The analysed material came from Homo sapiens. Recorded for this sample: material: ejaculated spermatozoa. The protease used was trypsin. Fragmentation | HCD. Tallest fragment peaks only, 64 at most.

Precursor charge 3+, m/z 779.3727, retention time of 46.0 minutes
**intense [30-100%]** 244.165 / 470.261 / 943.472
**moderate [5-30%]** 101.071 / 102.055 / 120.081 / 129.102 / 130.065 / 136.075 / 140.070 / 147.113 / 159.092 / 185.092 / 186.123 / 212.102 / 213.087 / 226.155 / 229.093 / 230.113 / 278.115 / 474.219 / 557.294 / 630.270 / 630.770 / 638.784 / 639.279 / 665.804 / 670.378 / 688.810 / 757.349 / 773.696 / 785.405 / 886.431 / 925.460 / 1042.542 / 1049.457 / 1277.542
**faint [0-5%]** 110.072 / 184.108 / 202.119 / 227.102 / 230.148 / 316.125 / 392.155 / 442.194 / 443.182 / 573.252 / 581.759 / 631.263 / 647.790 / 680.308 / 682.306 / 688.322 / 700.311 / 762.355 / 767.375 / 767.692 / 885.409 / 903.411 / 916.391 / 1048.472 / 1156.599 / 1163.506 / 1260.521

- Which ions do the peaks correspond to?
  y9 943.472, y2 244.165, y4 470.261, imm. Y 136.075, y1-18 129.102, y5 557.294, y6 670.378, y7 785.405, y9-18 925.460, imm. W 159.092, b10-17^2+ 639.279, y10 1042.542, int(SP) 185.092, a1 101.071, b10-18^2+ 638.784, b2-17 213.087, b2 230.113, y2-18 226.155, imm. E 102.055, int(YN) 278.115, b10-17 1277.542, b8-17 1049.457, y1 147.113, b2-18 212.102, int(NN) 229.093, precursor-17^3+ 773.696, b11-17^2+ 688.810, b6-17 757.349, int(PE) 227.102, b9-17 1163.506, int(TK) 230.148, b9-18^2+ 581.759, b11-18^2+ 688.322, b4-18 442.194, a2 202.119, b10^2+ 647.790, b8-18 1048.472, int(YNN) 392.155, b7-18 885.409, b4-17 443.182

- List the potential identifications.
  * QTETKWEYNNVGTDLSPEPK (confident, 99%)

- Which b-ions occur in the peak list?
  b2 and b10.